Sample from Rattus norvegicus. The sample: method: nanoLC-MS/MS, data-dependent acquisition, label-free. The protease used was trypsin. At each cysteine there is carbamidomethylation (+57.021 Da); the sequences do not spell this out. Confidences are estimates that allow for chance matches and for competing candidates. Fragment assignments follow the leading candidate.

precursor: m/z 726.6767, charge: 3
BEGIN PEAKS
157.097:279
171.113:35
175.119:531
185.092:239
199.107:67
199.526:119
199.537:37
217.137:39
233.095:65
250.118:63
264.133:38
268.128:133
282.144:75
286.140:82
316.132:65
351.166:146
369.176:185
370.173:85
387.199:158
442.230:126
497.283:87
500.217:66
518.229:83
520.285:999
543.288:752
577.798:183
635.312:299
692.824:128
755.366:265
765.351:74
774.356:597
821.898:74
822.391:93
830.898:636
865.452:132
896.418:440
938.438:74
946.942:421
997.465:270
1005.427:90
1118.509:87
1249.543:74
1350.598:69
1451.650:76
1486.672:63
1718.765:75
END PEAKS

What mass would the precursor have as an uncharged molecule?
It is 2177.008 Da, since (m/z − 1.00728) × 3 gives that value.

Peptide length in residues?
A total of 19 residues.

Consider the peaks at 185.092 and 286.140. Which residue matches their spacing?
Delta = 101.048; match: threonine (T) (residue mass 101.048).

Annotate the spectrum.
175.12: y1; 387.20: y3; 543.29: y5; 755.37: y7; 520.29: y9++; 577.80: y10++; 635.31: y11++; 692.82: y12++; 774.36: y13++; 830.90: y14++; 946.94: y16++; 997.47: y17++; 185.09: b2; 286.14: b3; 518.23: b5; 896.42: b16++; 370.17: y3-NH3; 765.35: y13-H2O++; 821.90: y14-H2O++; 822.39: y14-NH3++; 938.44: y16-NH3++; 268.13: b3-H2O; 369.18: b4-H2O; 500.22: b5-H2O; 1249.54: b11-H2O; 157.10: a2; 171.11: int. PT-CO; 199.11: int. PT; 233.10: int. TM; 497.28: int. DKRP

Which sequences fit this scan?
  SPTTMIYDDDKRPDGVPDR, almost certain

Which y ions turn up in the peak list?
y1, y3, y5, y7, y9, y10, y11, y12, y13, y14, y16 and y17.

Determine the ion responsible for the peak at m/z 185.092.
m/z 185.092 is b2: the first 2 residues (SP), charge 1+.